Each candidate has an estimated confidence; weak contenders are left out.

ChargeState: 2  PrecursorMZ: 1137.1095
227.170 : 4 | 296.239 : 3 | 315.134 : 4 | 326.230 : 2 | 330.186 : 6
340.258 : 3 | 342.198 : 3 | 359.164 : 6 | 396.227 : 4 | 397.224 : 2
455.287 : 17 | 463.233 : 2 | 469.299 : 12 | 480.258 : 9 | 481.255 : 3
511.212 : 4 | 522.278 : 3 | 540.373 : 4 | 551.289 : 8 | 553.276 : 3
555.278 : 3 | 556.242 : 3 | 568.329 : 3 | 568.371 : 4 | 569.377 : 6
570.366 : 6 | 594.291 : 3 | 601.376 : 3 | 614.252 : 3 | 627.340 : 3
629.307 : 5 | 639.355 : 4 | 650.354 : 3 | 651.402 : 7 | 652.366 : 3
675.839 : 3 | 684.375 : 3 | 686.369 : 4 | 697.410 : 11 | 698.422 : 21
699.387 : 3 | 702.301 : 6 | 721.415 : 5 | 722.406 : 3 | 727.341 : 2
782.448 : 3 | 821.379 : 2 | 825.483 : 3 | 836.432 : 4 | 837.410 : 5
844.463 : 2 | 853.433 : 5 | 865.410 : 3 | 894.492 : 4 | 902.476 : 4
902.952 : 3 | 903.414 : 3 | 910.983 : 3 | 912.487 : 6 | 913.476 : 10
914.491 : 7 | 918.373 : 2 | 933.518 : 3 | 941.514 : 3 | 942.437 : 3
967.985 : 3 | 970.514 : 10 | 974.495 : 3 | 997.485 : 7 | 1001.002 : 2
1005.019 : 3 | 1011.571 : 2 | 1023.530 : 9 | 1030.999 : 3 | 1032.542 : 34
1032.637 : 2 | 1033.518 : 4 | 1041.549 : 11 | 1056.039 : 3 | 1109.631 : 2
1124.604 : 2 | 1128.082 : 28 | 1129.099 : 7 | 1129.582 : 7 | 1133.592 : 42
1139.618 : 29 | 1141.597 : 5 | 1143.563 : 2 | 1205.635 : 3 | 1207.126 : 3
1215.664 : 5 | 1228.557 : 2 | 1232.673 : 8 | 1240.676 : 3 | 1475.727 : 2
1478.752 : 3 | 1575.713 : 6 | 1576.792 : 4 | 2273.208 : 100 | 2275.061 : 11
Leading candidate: LILEVETN[Deamidated]GAVTPVDAVAYAAR
Conf.: fairly high
Could also be: none found
Modifications: deamidation on N8; Precursor error: +4.1 ppm; Matched intensity: 52%; Bonds covered: 14 of 21; Protein match: DNA-directed RNA polymerase subunit alpha (rpoA, B8H4F8); Residues: 200-221; Species: Caulobacter vibrioides; Observed mass: 2272.204 Da
Ions assigned:
b3: 340.258
internal ILEV: 455.287
y4-NH3: 463.233
b4: 469.299
y4: 480.258
a5: 540.373
y5: 551.289
b5: 568.371
y6: 650.354
y13++: 652.366
b6: 697.410
y8: 836.432
y17++: 853.433
y18++: 902.952
b8: 913.476
b9: 970.514
b10-H2O: 1023.530
y10: 1032.542
b10: 1041.549
prec-H2O++: 1128.082
y11: 1133.592
y12: 1232.673
y15: 1475.727
y16: 1576.792
prec: 2273.208

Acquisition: Organism of origin: Caulobacter vibrioides NA1000. Conditions of this sample: strain: NA1000; material: whole cells. The peptides result from digestion with trypsin. Source instrument: timsTOF Pro.